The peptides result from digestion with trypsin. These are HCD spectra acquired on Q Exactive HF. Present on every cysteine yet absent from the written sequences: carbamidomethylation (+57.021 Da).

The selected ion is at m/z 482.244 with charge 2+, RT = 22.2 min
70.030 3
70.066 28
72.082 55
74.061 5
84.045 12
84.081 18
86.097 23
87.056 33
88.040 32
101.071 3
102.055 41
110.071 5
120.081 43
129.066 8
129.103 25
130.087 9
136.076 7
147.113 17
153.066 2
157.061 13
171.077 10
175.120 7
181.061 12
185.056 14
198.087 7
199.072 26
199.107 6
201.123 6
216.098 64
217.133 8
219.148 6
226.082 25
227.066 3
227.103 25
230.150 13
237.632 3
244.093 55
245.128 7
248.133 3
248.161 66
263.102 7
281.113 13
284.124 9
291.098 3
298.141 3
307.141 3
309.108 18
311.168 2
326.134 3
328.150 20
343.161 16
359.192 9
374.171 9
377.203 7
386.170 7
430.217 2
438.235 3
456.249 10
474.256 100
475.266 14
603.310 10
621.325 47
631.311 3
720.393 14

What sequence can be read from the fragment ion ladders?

With m/z 482.244 and charge 2+, the precursor has a neutral mass of 962.473 Da.

With water plus a proton (19.018) as the starting point, the y ladder from the C-terminus reads:
y1 147.113: +128.095 = K
y2 248.161: +101.048 = T
y3 377.203: +129.042 = E
y4 474.256: +97.053 = P
y5 621.325: +147.069 = F
y6 720.393: +99.068 = V
MH+ - last y ion: 243.09 = perhaps D + Q, or E + N, or G + W (order unknown)

b ions read from the N-terminal end; the starting point is a proton (1.007):
b2 244.093: +243.086 = perhaps D + Q, or E + N, or G + W (order unknown)
b3 343.161: +99.068 = V

What the steps support is [gap 243.086]VFPETK; they leave the rest open.

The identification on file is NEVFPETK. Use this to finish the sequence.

- NE: calculated 243.086, observed 243.086
The whole peptide comes to 962.471 Da, against 962.473 measured.

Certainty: 99%
Peak annotations:
y1	147.113
y2	248.161
y3	377.203
y4	474.256
y4++	237.632
y5	621.325
y5++	311.168
y6	720.393
b2	244.093
b3	343.161
y1-H2O	129.103
y1-NH3	130.087
y2-H2O	230.150
y3-H2O	359.192
y4-H2O	456.249
y5-H2O	603.310
b2-H2O	226.082
b2-NH3	227.066
b3-NH3	326.134
a1	87.056
a2	216.098
int(PE-CO)	199.107
int(FP-CO)	217.133
int(PE)	227.103
int(FP)	245.128
int(PET)	328.150
int(FPE)	374.171
immonium P	70.066
immonium V	72.082
immonium T	74.061
immonium E-H2O	84.045
immonium K-NH3	84.081
immonium E	102.055
immonium F	120.081